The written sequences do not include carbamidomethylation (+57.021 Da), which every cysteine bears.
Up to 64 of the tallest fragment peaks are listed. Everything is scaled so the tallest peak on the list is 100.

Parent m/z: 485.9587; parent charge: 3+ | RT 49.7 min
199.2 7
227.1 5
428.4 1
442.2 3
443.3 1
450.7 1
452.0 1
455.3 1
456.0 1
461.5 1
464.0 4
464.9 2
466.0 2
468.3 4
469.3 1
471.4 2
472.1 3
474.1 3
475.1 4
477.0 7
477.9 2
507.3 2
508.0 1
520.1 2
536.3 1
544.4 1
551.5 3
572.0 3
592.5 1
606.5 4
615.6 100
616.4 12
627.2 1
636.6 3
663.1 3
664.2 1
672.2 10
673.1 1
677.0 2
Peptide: IISELREAGARIK
Assignment confidence: 0.99
PTMs: none
Precursor mass error: -1.8 ppm
Matched intensity: 60%
Cleavages seen: 3 of 12
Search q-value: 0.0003
Protein match: Fructose-1,6-bisphosphatase class 2 (glpX, Q03224)
Residues: 170-182
Residues whose order the peaks leave open: E4-K13
Annotated peaks: 199.2 is a(2), 227.1 is b(2), 572.0 is y(10)^2, 615.6 is y(11)^2, 672.2 is y(12)^2

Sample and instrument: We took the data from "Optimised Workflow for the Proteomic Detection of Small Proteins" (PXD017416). The sample was obtained from Bacillus subtilis subsp. subtilis str. 168. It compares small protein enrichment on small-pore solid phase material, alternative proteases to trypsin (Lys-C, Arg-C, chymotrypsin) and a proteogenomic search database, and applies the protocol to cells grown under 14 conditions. Conditions of this sample: strain: 168 trp+; material: cells; extract: Lys-C digest; method: LTQ Orbitrap Elite, CID. The proteins underwent trypsin digestion. Ion dissociation was performed by CID. Fragment m/z values are accurate only to about 0.5.